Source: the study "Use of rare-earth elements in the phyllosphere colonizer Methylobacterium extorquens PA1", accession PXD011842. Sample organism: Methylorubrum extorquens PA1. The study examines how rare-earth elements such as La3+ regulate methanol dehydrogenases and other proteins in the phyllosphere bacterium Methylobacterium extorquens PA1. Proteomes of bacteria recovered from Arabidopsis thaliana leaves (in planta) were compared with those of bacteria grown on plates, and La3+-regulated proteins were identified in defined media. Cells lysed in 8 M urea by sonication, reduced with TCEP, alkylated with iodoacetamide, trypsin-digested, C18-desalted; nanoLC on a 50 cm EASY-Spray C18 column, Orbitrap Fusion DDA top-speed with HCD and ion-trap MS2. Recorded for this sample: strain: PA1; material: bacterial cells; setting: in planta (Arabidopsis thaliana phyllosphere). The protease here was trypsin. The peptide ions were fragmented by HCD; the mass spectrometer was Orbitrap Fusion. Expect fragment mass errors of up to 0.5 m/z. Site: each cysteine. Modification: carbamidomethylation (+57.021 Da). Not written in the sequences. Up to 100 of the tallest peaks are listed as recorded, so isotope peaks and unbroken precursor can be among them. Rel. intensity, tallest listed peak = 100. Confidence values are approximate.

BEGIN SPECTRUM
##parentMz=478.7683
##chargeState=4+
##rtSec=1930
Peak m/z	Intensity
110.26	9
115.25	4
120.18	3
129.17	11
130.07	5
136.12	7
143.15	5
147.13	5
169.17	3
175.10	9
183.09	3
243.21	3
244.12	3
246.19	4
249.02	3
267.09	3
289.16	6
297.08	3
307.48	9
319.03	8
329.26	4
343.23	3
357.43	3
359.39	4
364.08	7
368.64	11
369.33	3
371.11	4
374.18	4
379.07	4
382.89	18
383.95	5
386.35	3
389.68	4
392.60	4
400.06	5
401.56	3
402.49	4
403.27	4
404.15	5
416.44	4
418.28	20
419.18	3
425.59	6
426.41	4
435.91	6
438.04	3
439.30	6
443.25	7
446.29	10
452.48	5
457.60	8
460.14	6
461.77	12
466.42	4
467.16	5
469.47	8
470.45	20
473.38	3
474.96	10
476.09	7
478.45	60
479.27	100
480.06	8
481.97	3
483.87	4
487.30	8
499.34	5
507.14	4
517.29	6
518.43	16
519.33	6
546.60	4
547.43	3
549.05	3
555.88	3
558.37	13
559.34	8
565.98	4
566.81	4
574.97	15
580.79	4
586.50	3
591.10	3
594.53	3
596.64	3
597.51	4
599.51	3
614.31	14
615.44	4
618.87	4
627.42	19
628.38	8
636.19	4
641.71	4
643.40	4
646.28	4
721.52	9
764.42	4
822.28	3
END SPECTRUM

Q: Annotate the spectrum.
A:
175.10 → y1
246.19 → y2
359.39 → y3
487.30 → y4
558.37 → y5
721.52 → y6
518.43 → y9²⁺
574.97 → y10²⁺
643.40 → y11²⁺
499.34 → b5
627.42 → b6
764.42 → b7
382.89 → b7²⁺
439.30 → b8²⁺
474.96 → b9²⁺
596.64 → b11²⁺
110.26 → H immonium
136.12 → Y immonium
628.38 → b6 M+1

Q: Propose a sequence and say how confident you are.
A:
* IRGTAQHIADKYAQLAR (prob. 0.99)

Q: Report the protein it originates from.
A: DUF4167 domain-containing protein (TK0001_5238, A0A2N9AWV8), residues 34 to 50; it is shared, with other genes numbering 2.

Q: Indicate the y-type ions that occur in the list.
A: y1, y2, y3, y4, y5, y6, y9, y10 and y11.

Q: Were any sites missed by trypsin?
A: No cut occurred after R2 and K11, so the count is 2.

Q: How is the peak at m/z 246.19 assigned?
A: It is y2 at m/z 246.19: the last 2 residues (AR), charge 1+.